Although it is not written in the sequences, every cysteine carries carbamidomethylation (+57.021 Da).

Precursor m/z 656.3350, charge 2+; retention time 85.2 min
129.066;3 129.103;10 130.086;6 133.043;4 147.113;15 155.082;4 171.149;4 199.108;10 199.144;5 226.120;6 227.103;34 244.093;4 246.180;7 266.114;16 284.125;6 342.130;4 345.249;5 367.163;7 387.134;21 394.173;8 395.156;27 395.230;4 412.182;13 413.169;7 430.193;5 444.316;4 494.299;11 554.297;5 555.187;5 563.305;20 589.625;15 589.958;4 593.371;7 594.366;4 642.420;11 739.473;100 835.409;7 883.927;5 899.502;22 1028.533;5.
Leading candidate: EGPECPPTVVVK, probability 99%
Modified residues: only the fixed ones
Monoisotopic mass: 1310.6540 Da
Explained intensity: 81%
Bonds covered: 9 of 11
Observed mass: 1310.655 Da
Residues whose order the peaks leave open: E1-G2, P7-T8
Fragment annotation: y1 +K at 147.113 | y2 +V at 246.180 | y3 +V at 345.249 | y4 +V at 444.316 | y6 +PT at 642.420 | y7 +P at 739.473 | y8 +C at 899.502 | y9 +E at 1028.533 | y10^2+ +P at 563.305 | b3 +EGP at 284.125 | b4 +E at 413.169 | y1-18 at 129.103 | y1-17 at 130.086 | y10-18^2+ at 554.297 | b3-18 at 266.114 | b4-18 at 395.156 | b5-18 at 555.187 | int GP at 155.082 | int VV-28 at 171.149 | int PT at 199.108 | int VV at 199.144 | int PE at 227.103 | int PEC at 387.134 | int PPTV at 395.230 | int PPTVV at 494.299 | int PPTVVV at 593.371 | Imm-C(cam) at 133.043

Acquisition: Sampled organism(s): Homo sapiens. Conditions of this sample: material: colorectal tissue, microdissected cells (FFPE); clinical group: cancer. Protease for the digest: trypsin. Fragmentation: HCD.